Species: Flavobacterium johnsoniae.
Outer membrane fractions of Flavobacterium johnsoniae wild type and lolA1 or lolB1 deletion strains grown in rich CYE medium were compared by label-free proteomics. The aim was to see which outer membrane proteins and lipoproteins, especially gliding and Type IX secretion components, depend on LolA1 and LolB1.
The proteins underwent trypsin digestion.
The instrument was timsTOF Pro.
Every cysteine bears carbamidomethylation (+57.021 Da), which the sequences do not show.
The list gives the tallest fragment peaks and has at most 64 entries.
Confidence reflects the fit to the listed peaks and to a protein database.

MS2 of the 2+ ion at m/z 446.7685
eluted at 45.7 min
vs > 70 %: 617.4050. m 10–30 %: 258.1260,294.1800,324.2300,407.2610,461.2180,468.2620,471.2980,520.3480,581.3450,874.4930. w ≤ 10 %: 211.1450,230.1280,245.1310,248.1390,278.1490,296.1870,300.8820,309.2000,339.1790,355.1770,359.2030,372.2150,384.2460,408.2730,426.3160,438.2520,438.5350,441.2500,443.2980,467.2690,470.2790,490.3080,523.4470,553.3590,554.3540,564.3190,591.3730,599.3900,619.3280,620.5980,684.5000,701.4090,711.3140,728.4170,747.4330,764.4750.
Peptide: QFPLLFK - confident
PTMs: none | Calculated mass: 891.5218 Da | Precursor error: +0.7 ppm | Bonds covered: 5 of 6 | Precursor neutral mass: 891.522 Da
Identified fragments:
| m/z | ion |
|---|---|
| 617.4050 | y5 |
| 407.2610 | y3 |
| 468.2620 | b4-H2O |
| 520.3480 | y4 |
| 294.1800 | y2 |
| 324.2300 | internal-PLL |
| 581.3450 | b5-H2O |
| 258.1260 | b2-H2O |
| 471.2980 | internal-FPLL |
| 764.4750 | y6 |
| 728.4170 | b6-H2O |
| 211.1450 | internal-PL |
| 438.2520 | parent-NH3++ |
| 355.1770 | b3-H2O |
| 309.2000 | y5++ |
| 248.1390 | a2 |
| 747.4330 | y6-NH3 |